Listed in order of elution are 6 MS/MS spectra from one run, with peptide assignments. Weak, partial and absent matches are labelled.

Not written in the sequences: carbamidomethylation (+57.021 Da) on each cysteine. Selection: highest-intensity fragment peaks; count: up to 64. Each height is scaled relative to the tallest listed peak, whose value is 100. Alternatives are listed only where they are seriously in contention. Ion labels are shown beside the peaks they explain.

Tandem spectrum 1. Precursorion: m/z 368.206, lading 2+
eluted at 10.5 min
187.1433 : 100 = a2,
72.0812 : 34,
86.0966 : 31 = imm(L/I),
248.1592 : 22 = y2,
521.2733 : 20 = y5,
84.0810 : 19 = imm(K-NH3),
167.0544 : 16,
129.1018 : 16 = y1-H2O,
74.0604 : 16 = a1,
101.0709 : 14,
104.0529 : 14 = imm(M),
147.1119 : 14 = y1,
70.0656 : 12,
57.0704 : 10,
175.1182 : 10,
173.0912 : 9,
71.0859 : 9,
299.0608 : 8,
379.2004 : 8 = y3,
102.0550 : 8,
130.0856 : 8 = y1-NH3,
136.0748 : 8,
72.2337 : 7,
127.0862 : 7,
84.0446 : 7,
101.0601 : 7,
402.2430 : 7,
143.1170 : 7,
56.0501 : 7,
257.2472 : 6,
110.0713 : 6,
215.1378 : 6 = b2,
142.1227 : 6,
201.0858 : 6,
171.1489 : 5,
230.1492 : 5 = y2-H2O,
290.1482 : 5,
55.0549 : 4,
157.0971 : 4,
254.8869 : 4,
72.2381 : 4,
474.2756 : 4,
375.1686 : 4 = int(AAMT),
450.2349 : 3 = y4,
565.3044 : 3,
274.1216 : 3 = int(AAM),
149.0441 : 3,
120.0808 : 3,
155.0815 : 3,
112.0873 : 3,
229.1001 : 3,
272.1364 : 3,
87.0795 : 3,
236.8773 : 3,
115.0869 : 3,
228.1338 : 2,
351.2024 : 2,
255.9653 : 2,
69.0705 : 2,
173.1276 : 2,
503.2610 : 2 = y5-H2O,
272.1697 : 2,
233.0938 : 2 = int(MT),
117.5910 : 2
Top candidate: TIAAMTK
P(correct): 99%
Other contenders: none close
Molecular formula: C31H58N8O10S | Theoretical neutral mass: 734.3997 Da | Matched intensity: 51% | From protein: 2-isopropylmalate synthase (leuA, A0A0K2G8K3)

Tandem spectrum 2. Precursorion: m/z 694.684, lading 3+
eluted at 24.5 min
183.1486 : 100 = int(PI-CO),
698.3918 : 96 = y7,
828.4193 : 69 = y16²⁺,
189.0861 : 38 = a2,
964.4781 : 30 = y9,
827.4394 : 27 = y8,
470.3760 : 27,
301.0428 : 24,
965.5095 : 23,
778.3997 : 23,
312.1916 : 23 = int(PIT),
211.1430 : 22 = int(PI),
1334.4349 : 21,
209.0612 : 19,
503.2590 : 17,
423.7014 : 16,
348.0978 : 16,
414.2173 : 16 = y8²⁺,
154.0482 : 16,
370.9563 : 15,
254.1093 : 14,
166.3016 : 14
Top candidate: SEPITSTSTTIHEPPKGGSR
P(correct): 60%
Other contenders: none close

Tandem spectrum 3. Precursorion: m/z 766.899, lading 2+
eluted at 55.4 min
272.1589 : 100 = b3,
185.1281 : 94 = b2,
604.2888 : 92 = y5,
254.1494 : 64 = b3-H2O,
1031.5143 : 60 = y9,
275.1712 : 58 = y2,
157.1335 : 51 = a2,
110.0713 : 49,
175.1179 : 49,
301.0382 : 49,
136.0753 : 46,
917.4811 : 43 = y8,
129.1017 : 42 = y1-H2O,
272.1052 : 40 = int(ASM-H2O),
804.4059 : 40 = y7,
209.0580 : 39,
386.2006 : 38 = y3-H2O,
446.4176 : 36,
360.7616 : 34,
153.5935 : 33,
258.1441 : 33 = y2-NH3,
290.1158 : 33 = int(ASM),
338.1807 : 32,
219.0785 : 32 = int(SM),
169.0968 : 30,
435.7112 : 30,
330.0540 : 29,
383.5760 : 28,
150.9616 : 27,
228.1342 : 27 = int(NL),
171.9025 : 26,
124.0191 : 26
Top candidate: IASMVNLTVAEEQK
P(correct): 90%
Other contenders: none close
Molecular formula: C65H113N17O23S | Theoretical neutral mass: 1531.7916 Da | Matched intensity: 60% | From protein: Lon protease (lon, A0A0K2GCP9)

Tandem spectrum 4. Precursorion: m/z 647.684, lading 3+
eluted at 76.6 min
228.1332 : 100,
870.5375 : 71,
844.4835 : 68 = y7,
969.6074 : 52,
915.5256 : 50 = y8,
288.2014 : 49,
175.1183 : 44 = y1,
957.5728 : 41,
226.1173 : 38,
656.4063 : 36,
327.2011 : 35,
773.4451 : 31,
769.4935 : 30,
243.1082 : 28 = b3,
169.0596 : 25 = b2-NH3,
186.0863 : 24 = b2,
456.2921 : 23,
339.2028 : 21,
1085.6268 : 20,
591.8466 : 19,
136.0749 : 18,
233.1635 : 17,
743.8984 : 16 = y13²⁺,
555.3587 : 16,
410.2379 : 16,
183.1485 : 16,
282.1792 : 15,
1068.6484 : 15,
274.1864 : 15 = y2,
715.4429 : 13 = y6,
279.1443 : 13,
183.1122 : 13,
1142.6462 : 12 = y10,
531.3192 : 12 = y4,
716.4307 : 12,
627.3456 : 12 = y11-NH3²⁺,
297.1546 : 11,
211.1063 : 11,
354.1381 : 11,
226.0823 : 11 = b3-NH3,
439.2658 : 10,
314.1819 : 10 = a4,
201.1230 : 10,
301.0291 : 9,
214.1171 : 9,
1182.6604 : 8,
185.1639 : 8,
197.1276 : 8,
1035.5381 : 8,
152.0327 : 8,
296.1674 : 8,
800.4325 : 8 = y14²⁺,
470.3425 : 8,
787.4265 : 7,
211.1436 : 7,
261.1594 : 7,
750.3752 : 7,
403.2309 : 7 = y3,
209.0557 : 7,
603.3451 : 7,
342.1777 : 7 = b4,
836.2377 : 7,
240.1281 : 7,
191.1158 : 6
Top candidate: GQGVLSEQNIAEALKEVR
P(correct): 99%
Other contenders: none close
Molecular formula: C82H141N25O29 | Theoretical neutral mass: 1940.0327 Da | Matched intensity: 28% | From protein: Signal recognition particle protein (ffh, A0A0K2GG99)
Likely co-fragmented peptide: IPQIAGIVTDLR, charge 2, m/z 648.39; its peaks: b2 211.1436, y2 288.2014, b3 339.2028, y5 603.3451, y6 716.4307, y7 773.4451, y9 957.5728, y10 1085.6268

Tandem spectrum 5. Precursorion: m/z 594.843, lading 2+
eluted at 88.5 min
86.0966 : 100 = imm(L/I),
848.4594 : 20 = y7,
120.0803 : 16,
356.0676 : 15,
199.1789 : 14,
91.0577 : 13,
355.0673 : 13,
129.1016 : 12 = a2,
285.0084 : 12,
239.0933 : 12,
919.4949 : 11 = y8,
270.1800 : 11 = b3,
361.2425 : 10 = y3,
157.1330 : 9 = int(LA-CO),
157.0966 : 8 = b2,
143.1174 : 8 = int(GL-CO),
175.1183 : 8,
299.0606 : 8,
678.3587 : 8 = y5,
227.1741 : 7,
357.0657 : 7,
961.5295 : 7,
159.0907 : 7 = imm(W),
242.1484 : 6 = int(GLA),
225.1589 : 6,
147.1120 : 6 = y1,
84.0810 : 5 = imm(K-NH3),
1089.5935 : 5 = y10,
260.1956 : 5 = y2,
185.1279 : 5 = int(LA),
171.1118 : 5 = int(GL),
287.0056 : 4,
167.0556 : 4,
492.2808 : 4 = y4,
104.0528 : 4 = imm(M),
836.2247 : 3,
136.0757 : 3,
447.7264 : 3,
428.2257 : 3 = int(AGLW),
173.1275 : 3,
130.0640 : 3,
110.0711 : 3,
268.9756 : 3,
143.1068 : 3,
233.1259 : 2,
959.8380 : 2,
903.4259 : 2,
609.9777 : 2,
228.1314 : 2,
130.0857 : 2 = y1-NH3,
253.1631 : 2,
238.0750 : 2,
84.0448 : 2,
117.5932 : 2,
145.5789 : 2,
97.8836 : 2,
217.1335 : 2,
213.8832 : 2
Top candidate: VGLAGLWMTLK
P(correct): 99%
Other contenders: none close
Molecular formula: C56H93N13O13S | Theoretical neutral mass: 1187.6737 Da | Matched intensity: 56% | From protein: Putative CRISPR-associated protein Cas8a1/Csx13 (NITMOv2_1505, A0A0K2GAE4)

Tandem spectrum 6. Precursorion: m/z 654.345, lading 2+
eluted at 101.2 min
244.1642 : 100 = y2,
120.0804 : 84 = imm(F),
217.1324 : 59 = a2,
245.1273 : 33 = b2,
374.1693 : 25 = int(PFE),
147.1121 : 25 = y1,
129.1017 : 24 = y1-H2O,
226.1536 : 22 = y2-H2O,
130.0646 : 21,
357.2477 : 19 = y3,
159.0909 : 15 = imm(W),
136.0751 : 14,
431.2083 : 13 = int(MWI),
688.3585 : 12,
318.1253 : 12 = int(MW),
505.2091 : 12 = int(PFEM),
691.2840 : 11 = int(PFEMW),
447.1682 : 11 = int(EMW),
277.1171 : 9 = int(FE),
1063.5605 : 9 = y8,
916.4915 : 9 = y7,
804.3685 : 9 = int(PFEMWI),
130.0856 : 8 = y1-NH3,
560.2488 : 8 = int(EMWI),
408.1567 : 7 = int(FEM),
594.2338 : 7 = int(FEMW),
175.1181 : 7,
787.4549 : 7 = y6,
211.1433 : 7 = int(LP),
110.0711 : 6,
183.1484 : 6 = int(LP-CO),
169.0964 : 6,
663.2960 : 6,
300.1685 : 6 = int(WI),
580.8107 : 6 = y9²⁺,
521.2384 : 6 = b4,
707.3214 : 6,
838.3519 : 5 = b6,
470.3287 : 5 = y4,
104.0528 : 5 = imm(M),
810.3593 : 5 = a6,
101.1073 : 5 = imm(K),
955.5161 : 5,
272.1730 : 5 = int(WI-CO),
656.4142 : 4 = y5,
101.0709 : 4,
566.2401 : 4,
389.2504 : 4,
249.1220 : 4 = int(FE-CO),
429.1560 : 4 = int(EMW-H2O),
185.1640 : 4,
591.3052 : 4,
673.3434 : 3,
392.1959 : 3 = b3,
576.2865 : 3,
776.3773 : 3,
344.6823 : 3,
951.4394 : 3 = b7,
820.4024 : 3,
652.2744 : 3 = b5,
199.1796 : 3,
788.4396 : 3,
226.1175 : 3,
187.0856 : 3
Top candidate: FPFEMWILPK
P(correct): 99%
Other contenders: none close
Molecular formula: C67H94N12O13S | Theoretical neutral mass: 1306.6784 Da | Matched intensity: 83% | From protein: Galactose-1-phosphate uridylyltransferase (galT, A0A0K2GGP8)

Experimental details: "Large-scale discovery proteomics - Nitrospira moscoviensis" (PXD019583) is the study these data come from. This one is from Nitrospira moscoviensis. Experimental condition: run type: fraction series; strain: M-1; genome: NZ_CP011801.1; material: cells; medium: NOB mineral salts medium with nitrite; setting: membrane bioreactor, steady state; extract: soluble protein fraction, high pH reversed-phase fractionated; fraction: high pH fraction 8. The proteins underwent trypsin digestion. Acquired on Q Exactive.